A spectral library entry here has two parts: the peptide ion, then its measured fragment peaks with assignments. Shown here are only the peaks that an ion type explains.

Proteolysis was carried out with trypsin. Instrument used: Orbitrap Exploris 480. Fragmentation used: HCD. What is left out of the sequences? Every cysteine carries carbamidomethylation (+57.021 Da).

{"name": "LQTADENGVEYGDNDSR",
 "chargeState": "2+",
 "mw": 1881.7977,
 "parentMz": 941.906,
 "peaks": {"175.12": [15, "y_1"], "225.12": [24, "b_2-NH3"], "242.15": [82, "b_2"], "262.15": [38, "y_2"], "288.12": [12, "internal-TAD"], "325.19": [11, "b_3-H2O"], "343.20": [28, "b_3"], "377.18": [8, "y_3"], "396.22": [13, "b_4-H2O"], "491.22": [25, "y_4"], "511.25": [9, "b_5-H2O"], "606.25": [11, "y_5"], "658.30": [7, "b_6"], "663.27": [61, "y_6"], "812.35": [9, "b_8-NH3"], "826.33": [69, "y_7"], "829.37": [7, "b_8"], "911.42": [8, "b_9-NH3"], "932.90": [13, "prec-H2O²⁺"], "937.36": [13, "y_8-H2O"], "955.37": [100, "y_8"], "1054.44": [22, "y_9"], "1111.46": [73, "y_10"], "1225.50": [56, "y_11"], "1354.55": [40, "y_12"], "1469.58": [46, "y_13"], "1540.61": [38, "y_14"], "1624.64": [9, "y_15-NH3"], "1641.66": [82, "y_15"]}}
Match probability: 0.99